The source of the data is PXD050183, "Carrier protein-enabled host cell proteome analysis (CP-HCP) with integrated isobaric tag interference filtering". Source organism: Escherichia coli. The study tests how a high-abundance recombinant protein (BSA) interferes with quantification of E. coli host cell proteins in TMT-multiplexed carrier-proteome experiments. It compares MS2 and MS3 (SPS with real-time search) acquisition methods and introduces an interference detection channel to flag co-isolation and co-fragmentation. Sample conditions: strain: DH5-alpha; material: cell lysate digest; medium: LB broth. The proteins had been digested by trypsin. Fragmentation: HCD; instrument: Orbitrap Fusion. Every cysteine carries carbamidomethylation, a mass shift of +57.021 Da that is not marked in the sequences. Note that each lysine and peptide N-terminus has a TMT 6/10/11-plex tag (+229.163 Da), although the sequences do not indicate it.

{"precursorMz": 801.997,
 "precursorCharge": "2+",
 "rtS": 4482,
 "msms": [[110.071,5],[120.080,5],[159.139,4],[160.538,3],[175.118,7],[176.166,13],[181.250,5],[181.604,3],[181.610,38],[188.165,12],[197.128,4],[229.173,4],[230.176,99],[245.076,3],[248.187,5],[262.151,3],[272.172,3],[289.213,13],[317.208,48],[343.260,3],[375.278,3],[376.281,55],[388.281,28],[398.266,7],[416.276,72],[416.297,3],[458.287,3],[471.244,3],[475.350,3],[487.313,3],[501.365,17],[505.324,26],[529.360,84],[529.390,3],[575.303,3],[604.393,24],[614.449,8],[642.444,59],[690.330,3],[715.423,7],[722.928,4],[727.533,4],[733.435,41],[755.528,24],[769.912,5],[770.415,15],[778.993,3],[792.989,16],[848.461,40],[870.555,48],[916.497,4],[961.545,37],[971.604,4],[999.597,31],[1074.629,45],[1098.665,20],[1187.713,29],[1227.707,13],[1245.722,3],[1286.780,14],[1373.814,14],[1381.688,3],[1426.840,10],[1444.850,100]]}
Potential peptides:
#1 SVILLDEVEK - secure, 99%
Calculated mass: 1601.9646 Da
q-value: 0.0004
Precursor neutral mass: 1601.979 Da
Peak identities:
245.076 int(DE)
289.213 a1
317.208 b1
376.281 y1
388.281 a2
398.266 b2-H2O
416.276 b2
487.313 y2-H2O
501.365 a3
505.324 y2
529.360 b3
604.393 y3
614.449 a4
642.444 b4
715.423 y4-H2O
727.533 a5
733.435 y4
755.528 b5
792.989 p-H2O^2
848.461 y5
870.555 b6
961.545 y6
971.604 a7
999.597 b7
1074.629 y7
1098.665 b8
1187.713 y8
1227.707 b9
1286.780 y9